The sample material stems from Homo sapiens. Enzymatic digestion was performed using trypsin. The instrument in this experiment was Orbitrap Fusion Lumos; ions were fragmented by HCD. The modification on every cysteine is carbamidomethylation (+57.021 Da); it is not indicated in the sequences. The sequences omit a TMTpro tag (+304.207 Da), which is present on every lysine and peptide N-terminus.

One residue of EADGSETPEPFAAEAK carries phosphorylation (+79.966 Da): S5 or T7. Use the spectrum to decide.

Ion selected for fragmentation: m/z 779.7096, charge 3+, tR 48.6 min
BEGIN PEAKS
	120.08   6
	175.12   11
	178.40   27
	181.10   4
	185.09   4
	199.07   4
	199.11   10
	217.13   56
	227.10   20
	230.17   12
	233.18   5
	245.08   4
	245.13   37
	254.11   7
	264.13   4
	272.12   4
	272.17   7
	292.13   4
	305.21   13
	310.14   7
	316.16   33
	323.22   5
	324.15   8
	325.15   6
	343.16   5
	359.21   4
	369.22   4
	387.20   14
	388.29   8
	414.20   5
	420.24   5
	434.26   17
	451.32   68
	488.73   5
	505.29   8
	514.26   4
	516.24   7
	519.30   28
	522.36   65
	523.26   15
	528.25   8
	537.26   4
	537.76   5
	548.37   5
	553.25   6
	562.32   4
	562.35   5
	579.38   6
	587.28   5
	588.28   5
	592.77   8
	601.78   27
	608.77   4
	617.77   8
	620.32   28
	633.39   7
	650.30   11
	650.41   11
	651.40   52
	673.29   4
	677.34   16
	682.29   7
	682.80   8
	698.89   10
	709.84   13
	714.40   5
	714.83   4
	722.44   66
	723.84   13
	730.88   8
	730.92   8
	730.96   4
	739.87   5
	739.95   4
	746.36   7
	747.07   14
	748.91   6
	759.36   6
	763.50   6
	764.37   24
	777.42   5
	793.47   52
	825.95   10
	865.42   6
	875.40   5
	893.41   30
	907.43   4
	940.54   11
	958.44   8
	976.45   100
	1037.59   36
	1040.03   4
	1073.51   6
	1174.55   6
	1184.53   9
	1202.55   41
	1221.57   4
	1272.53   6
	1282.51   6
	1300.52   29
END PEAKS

The signal assigned to b5+ at 764.37 and b6+ at 893.41 is compatible with T7 and not with S5. The position is T7, as in EADGSET[Phospho]PEPFAAEAK.

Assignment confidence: 99%
Fragment ions: 451.32: y1+, 522.36: y2+, 651.40: y3+, 722.44: y4+, 793.47: y5+, 940.54: y6+, 1037.59: y7+, 519.30: y7++, 434.26: b1+, 505.29: b2+, 620.32: b3+, 677.34: b4+, 764.37: b5+, 893.41: b6+, 1300.52: b9+, 633.39: y3-H2O+, 746.36: b5-H2O+, 875.40: b6-H2O+, 976.45: b7-H3PO4+, 1073.51: b8-H3PO4+, 1202.55: b9-H3PO4+, 1282.51: b9-H2O+, 865.42: a6+, 1272.53: a9+, 199.11: internal PE-CO, 217.13: internal PF-CO, 227.10: internal PE, 245.13: internal PF, 254.11: internal AAE-H2O, 272.12: internal AAE, 316.16: internal PFA, 324.15: internal PEP, 343.16: internal AAEA, 387.20: internal PFAA, 516.24: internal PFAAE, 587.28: internal PFAAEA, 120.08: immonium F, 305.21: intact tag